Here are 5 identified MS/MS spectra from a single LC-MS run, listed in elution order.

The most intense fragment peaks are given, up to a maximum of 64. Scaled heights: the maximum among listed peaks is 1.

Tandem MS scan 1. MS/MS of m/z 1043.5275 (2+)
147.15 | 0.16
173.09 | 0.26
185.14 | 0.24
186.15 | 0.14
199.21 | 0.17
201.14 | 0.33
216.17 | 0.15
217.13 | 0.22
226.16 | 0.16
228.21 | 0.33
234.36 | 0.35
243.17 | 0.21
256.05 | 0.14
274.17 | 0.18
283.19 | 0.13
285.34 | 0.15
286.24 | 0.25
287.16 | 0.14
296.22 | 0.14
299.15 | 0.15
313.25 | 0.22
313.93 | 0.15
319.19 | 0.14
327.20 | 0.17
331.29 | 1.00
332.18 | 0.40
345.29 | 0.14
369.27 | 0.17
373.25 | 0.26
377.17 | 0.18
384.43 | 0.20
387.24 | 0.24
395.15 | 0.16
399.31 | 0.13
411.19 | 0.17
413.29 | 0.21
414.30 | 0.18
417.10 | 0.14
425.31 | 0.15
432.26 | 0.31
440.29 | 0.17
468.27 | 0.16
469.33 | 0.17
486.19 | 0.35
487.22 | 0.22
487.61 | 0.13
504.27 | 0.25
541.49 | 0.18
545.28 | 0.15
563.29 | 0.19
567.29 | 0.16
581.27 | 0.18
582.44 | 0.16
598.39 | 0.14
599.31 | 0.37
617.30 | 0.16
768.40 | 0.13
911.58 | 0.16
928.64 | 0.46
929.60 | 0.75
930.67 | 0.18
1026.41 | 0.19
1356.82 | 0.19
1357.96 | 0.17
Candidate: IGDTVMINEGQPATNLTPSK (0.99)
Mass error: -0.4 ppm; Backbone bonds with an ion: 11 of 19; Organism: Apis mellifera; Observed mass: 2085.040 Da
Explained peaks:
147.15 | 0.16 y1
173.09 | 0.26 ?
185.14 | 0.24 ?
186.15 | 0.14 ?
199.21 | 0.17 ?
201.14 | 0.33 ?
216.17 | 0.15 y2-H2O
217.13 | 0.22 y2-NH3
226.16 | 0.16 ?
228.21 | 0.33 ?
234.36 | 0.35 y2
243.17 | 0.21 ?
256.05 | 0.14 ?
274.17 | 0.18 ?
283.19 | 0.13 ?
285.34 | 0.15 ?
286.24 | 0.25 b3
287.16 | 0.14 ?
296.22 | 0.14 ?
299.15 | 0.15 ?
313.25 | 0.22 y3-H2O
313.93 | 0.15 ?
319.19 | 0.14 ?
327.20 | 0.17 ?
331.29 | 1.00 y3
332.18 | 0.40 ?
345.29 | 0.14 ?
369.27 | 0.17 b4-H2O
373.25 | 0.26 ?
377.17 | 0.18 ?
384.43 | 0.20 ?
387.24 | 0.24 b4
395.15 | 0.16 ?
399.31 | 0.13 ?
411.19 | 0.17 ?
413.29 | 0.21 ?
414.30 | 0.18 ?
417.10 | 0.14 ?
425.31 | 0.15 ?
432.26 | 0.31 y4
440.29 | 0.17 ?
468.27 | 0.16 b5-H2O
469.33 | 0.17 ?
486.19 | 0.35 b5
487.22 | 0.22 ?
487.61 | 0.13 ?
504.27 | 0.25 ?
541.49 | 0.18 ?
545.28 | 0.15 y5
563.29 | 0.19 ?
567.29 | 0.16 ?
581.27 | 0.18 ?
582.44 | 0.16 ?
598.39 | 0.14 ?
599.31 | 0.37 b6-H2O
617.30 | 0.16 b6
768.40 | 0.13 ?
911.58 | 0.16 y9-NH3
928.64 | 0.46 y9
929.60 | 0.75 ?
930.67 | 0.18 ?
1026.41 | 0.19 ?
1356.82 | 0.19 y13
1357.96 | 0.17 y13 13C

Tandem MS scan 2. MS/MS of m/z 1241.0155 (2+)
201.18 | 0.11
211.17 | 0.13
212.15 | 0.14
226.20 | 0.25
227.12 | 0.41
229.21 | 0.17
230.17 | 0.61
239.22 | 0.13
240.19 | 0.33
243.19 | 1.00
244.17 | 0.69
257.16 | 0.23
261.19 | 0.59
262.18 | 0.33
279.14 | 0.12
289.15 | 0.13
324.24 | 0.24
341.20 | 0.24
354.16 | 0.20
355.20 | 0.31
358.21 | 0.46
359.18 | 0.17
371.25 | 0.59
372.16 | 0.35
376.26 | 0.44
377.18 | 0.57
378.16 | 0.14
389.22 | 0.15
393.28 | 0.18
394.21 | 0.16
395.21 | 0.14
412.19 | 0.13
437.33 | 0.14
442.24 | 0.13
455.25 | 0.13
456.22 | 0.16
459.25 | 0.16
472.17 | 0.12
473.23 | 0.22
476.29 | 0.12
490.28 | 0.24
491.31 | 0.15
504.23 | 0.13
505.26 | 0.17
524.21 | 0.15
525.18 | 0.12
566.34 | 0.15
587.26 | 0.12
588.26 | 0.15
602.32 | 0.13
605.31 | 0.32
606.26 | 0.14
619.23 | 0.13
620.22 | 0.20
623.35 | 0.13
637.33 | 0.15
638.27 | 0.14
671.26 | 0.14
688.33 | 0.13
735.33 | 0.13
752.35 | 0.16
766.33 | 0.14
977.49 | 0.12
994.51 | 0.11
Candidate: DIM[+15.9949]NDFNQQTTQNDYFTQQN (0.90)
Mass error: -0.9 ppm; Backbone bonds with an ion: 8 of 19; Organism: Apis mellifera; Observed mass: 2480.016 Da
Explained peaks:
201.18 | 0.11 a2
211.17 | 0.13 b2-H2O
212.15 | 0.14 ?
226.20 | 0.25 ?
227.12 | 0.41 ?
229.21 | 0.17 b2
230.17 | 0.61 ?
239.22 | 0.13 ?
240.19 | 0.33 ?
243.19 | 1.00 y2-H2O
244.17 | 0.69 ?
257.16 | 0.23 ?
261.19 | 0.59 y2
262.18 | 0.33 ?
279.14 | 0.12 ?
289.15 | 0.13 ?
324.24 | 0.24 ?
341.20 | 0.24 ?
354.16 | 0.20 ?
355.20 | 0.31 ?
358.21 | 0.46 b3-H2O
359.18 | 0.17 ?
371.25 | 0.59 y3-H2O
372.16 | 0.35 ?
376.26 | 0.44 b3
377.18 | 0.57 ?
378.16 | 0.14 ?
389.22 | 0.15 y3
393.28 | 0.18 ?
394.21 | 0.16 ?
395.21 | 0.14 ?
412.19 | 0.13 ?
437.33 | 0.14 ?
442.24 | 0.13 ?
455.25 | 0.13 ?
456.22 | 0.16 ?
459.25 | 0.16 ?
472.17 | 0.12 b4-H2O
473.23 | 0.22 b4-NH3 or y4-NH3
476.29 | 0.12 ?
490.28 | 0.24 b4 or y4
491.31 | 0.15 ?
504.23 | 0.13 ?
505.26 | 0.17 ?
524.21 | 0.15 ?
525.18 | 0.12 ?
566.34 | 0.15 ?
587.26 | 0.12 b5-H2O
588.26 | 0.15 b5-NH3
602.32 | 0.13 ?
605.31 | 0.32 b5
606.26 | 0.14 b5 13C
619.23 | 0.13 ?
620.22 | 0.20 ?
623.35 | 0.13 ?
637.33 | 0.15 y5
638.27 | 0.14 ?
671.26 | 0.14 ?
688.33 | 0.13 ?
735.33 | 0.13 b6-NH3
752.35 | 0.16 b6
766.33 | 0.14 ?
977.49 | 0.12 b8-NH3
994.51 | 0.11 b8

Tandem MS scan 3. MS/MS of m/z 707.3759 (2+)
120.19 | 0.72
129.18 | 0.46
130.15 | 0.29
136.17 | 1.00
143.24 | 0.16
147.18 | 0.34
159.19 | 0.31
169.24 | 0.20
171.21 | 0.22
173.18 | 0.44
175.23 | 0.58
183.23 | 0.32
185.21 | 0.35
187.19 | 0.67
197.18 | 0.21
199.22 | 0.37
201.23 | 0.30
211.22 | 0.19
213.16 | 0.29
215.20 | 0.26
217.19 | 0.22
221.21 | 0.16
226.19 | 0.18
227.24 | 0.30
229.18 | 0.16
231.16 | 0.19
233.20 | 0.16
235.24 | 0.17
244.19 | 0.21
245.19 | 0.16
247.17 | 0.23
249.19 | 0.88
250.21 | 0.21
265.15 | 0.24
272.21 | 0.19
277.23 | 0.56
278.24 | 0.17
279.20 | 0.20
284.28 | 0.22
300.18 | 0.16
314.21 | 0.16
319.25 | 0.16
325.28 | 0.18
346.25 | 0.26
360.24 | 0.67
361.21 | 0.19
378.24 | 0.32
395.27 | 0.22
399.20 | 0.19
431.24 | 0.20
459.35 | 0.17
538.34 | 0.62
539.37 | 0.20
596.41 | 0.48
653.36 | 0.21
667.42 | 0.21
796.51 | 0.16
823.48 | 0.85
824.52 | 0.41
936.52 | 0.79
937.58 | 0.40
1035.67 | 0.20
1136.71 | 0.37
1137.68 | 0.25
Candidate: IYTVLGIDYAER isolated at M+1 (0.99)
Backbone bonds with an ion: 7 of 11; Organism: Apis mellifera; Observed mass: 1412.737 Da (M+1 peak)
Explained peaks:
120.19 | 0.72 ?
129.18 | 0.46 ?
130.15 | 0.29 ?
136.17 | 1.00 imm(Y)
143.24 | 0.16 ?
147.18 | 0.34 ?
159.19 | 0.31 ?
169.24 | 0.20 ?
171.21 | 0.22 ?
173.18 | 0.44 ?
175.23 | 0.58 y1
183.23 | 0.32 ?
185.21 | 0.35 ?
187.19 | 0.67 ?
197.18 | 0.21 ?
199.22 | 0.37 ?
201.23 | 0.30 ?
211.22 | 0.19 ?
213.16 | 0.29 ?
215.20 | 0.26 ?
217.19 | 0.22 ?
221.21 | 0.16 ?
226.19 | 0.18 ?
227.24 | 0.30 ?
229.18 | 0.16 ?
231.16 | 0.19 ?
233.20 | 0.16 ?
235.24 | 0.17 ?
244.19 | 0.21 ?
245.19 | 0.16 ?
247.17 | 0.23 ?
249.19 | 0.88 a2
250.21 | 0.21 ?
265.15 | 0.24 ?
272.21 | 0.19 ?
277.23 | 0.56 b2
278.24 | 0.17 ?
279.20 | 0.20 ?
284.28 | 0.22 ?
300.18 | 0.16 ?
314.21 | 0.16 ?
319.25 | 0.16 ?
325.28 | 0.18 ?
346.25 | 0.26 ?
360.24 | 0.67 b3-H2O
361.21 | 0.19 b3-H2O 13C
378.24 | 0.32 b3
395.27 | 0.22 ?
399.20 | 0.19 ?
431.24 | 0.20 ?
459.35 | 0.17 b4-H2O
538.34 | 0.62 y4
539.37 | 0.20 y4 13C
596.41 | 0.48 ?
653.36 | 0.21 y5
667.42 | 0.21 ?
796.51 | 0.16 ?
823.48 | 0.85 y7
824.52 | 0.41 y7 13C
936.52 | 0.79 y8
937.58 | 0.40 y8 13C
1035.67 | 0.20 y9
1136.71 | 0.37 y10
1137.68 | 0.25 y10 13C

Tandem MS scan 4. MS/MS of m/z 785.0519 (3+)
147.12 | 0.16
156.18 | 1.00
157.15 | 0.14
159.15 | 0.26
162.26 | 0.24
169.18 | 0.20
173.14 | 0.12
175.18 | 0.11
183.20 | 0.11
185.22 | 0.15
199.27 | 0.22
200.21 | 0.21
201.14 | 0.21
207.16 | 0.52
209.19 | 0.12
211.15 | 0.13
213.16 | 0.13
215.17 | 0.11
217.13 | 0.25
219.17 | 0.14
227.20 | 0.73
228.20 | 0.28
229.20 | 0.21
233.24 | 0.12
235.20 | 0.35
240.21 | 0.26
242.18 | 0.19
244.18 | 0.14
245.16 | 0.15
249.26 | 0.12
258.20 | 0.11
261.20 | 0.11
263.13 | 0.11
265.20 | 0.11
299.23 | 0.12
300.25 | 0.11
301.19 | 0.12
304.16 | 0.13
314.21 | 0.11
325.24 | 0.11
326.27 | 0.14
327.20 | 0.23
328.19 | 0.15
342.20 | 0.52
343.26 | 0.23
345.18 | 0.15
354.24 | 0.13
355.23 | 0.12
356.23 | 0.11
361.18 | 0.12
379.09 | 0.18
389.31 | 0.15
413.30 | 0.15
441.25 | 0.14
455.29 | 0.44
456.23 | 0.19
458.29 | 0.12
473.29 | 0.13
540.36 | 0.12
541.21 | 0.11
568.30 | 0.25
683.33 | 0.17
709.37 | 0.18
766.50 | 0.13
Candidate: FSGSILQHTDNLQQTDILDAH (0.90)
Mass error: -0.3 ppm; Backbone bonds with an ion: 7 of 20; Observed mass: 2352.134 Da
Explained peaks:
147.12 | 0.16 ?
156.18 | 1.00 y1
157.15 | 0.14 ?
159.15 | 0.26 ?
162.26 | 0.24 ?
169.18 | 0.20 ?
173.14 | 0.12 ?
175.18 | 0.11 ?
183.20 | 0.11 ?
185.22 | 0.15 ?
199.27 | 0.22 ?
200.21 | 0.21 ?
201.14 | 0.21 ?
207.16 | 0.52 a2
209.19 | 0.12 y2-H2O
211.15 | 0.13 ?
213.16 | 0.13 ?
215.17 | 0.11 ?
217.13 | 0.25 b2-H2O
219.17 | 0.14 ?
227.20 | 0.73 y2
228.20 | 0.28 ?
229.20 | 0.21 ?
233.24 | 0.12 ?
235.20 | 0.35 b2
240.21 | 0.26 ?
242.18 | 0.19 ?
244.18 | 0.14 ?
245.16 | 0.15 ?
249.26 | 0.12 ?
258.20 | 0.11 ?
261.20 | 0.11 ?
263.13 | 0.11 ?
265.20 | 0.11 ?
299.23 | 0.12 ?
300.25 | 0.11 ?
301.19 | 0.12 ?
304.16 | 0.13 ?
314.21 | 0.11 ?
325.24 | 0.11 ?
326.27 | 0.14 ?
327.20 | 0.23 ?
328.19 | 0.15 ?
342.20 | 0.52 y3
343.26 | 0.23 ?
345.18 | 0.15 ?
354.24 | 0.13 ?
355.23 | 0.12 ?
356.23 | 0.11 ?
361.18 | 0.12 b4-H2O
379.09 | 0.18 ?
389.31 | 0.15 ?
413.30 | 0.15 ?
441.25 | 0.14 ?
455.29 | 0.44 y4
456.23 | 0.19 ?
458.29 | 0.12 ?
473.29 | 0.13 ?
540.36 | 0.12 ?
541.21 | 0.11 ?
568.30 | 0.25 y5
683.33 | 0.17 y6
709.37 | 0.18 ?
766.50 | 0.13 ?

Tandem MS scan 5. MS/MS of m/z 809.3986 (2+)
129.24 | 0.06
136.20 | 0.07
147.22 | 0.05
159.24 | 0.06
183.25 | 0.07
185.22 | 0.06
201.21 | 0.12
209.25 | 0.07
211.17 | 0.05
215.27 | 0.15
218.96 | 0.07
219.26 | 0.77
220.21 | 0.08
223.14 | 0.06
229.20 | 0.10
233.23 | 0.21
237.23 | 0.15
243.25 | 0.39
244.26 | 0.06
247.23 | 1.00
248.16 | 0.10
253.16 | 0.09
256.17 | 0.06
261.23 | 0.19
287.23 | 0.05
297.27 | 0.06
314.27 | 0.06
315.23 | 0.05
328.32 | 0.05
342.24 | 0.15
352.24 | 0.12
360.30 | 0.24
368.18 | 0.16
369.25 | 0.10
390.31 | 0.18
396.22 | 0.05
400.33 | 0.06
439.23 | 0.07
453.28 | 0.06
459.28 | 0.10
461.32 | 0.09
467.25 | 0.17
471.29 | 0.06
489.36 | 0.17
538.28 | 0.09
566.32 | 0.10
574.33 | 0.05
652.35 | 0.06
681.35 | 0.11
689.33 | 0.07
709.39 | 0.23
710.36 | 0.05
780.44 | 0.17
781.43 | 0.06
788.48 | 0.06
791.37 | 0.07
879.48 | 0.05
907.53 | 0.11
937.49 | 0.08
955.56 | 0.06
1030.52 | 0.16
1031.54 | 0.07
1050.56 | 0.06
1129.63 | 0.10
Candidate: VFLEVGNAVDDHVFG (0.99)
Mass error: -0.5 ppm; Backbone bonds with an ion: 9 of 14; Organism: Apis mellifera; Observed mass: 1616.783 Da
Explained peaks:
129.24 | 0.06 ?
136.20 | 0.07 ?
147.22 | 0.05 ?
159.24 | 0.06 ?
183.25 | 0.07 ?
185.22 | 0.06 ?
201.21 | 0.12 ?
209.25 | 0.07 ?
211.17 | 0.05 ?
215.27 | 0.15 ?
218.96 | 0.07 ?
219.26 | 0.77 a2
220.21 | 0.08 ?
223.14 | 0.06 y2
229.20 | 0.10 b2-H2O
233.23 | 0.21 ?
237.23 | 0.15 ?
243.25 | 0.39 ?
244.26 | 0.06 ?
247.23 | 1.00 b2
248.16 | 0.10 ?
253.16 | 0.09 ?
256.17 | 0.06 ?
261.23 | 0.19 ?
287.23 | 0.05 ?
297.27 | 0.06 ?
314.27 | 0.06 ?
315.23 | 0.05 ?
328.32 | 0.05 ?
342.24 | 0.15 b3-H2O
352.24 | 0.12 ?
360.30 | 0.24 b3
368.18 | 0.16 ?
369.25 | 0.10 ?
390.31 | 0.18 ?
396.22 | 0.05 ?
400.33 | 0.06 ?
439.23 | 0.07 ?
453.28 | 0.06 ?
459.28 | 0.10 y4
461.32 | 0.09 a4
467.25 | 0.17 ?
471.29 | 0.06 b4-H2O
489.36 | 0.17 b4
538.28 | 0.09 ?
566.32 | 0.10 ?
574.33 | 0.05 y5
652.35 | 0.06 ?
681.35 | 0.11 ?
689.33 | 0.07 y6
709.39 | 0.23 ?
710.36 | 0.05 ?
780.44 | 0.17 ?
781.43 | 0.06 ?
788.48 | 0.06 y7
791.37 | 0.07 ?
879.48 | 0.05 ?
907.53 | 0.11 ?
937.49 | 0.08 ?
955.56 | 0.06 y9-H2O
1030.52 | 0.16 y10
1031.54 | 0.07 y10 13C
1050.56 | 0.06 ?
1129.63 | 0.10 y11

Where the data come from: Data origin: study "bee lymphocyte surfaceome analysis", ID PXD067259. The biological material was derived from Apis mellifera. Hemolymph hemocytes pelleted, washed with EDTA-DPBS or EDTA-ABC, cell-surface shaving with trypsin 1 h at 37°C, supernatant further digested 16 h, Omix tip cleanup; nano LC (uPAC column) on Orbitrap Exploris 240, 60 min DDA shotgun. Sample conditions: material: hemocytes; extract: cell-surface tryptic shaving peptides. Proteolysis was carried out with trypsin. Fragment spectra were generated by HCD and measured on Orbitrap Exploris 240. Low-resolution MS/MS; allow 0.5 m/z on fragment masses.